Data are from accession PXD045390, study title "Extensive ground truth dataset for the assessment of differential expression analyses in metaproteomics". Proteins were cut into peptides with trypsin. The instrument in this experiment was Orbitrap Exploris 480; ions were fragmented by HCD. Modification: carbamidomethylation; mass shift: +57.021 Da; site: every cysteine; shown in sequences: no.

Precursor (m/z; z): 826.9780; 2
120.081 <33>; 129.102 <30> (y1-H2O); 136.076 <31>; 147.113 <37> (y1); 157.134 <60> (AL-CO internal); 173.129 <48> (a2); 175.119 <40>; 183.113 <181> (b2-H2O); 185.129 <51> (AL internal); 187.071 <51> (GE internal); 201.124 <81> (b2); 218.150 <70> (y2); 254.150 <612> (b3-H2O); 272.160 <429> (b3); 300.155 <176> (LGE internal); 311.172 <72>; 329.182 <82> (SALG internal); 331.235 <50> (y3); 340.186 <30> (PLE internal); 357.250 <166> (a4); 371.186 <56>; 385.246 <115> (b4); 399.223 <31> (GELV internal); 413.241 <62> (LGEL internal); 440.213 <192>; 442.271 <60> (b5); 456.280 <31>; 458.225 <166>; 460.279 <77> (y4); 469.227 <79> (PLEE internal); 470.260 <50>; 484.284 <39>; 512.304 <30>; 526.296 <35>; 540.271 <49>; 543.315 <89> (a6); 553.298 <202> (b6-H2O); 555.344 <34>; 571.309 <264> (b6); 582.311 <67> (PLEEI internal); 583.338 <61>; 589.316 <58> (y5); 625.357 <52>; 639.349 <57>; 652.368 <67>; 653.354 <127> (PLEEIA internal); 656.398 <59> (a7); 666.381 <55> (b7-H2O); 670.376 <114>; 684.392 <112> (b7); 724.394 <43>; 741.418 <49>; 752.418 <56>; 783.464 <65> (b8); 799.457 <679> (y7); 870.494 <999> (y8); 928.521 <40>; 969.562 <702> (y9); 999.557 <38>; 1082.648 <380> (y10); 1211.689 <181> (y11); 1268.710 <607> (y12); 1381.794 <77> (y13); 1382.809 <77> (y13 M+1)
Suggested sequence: ISALGELVAPLEEIAK [very strong]
Chemical formula: C75H129N17O24 | Calculated monoisotopic mass: 1651.9396 Da | Share of listed intensity explained: 84% | Backbone bonds with an ion: 13 of 15 | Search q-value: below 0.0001 | Residues the ladder does not order: I1-S2, P10-L11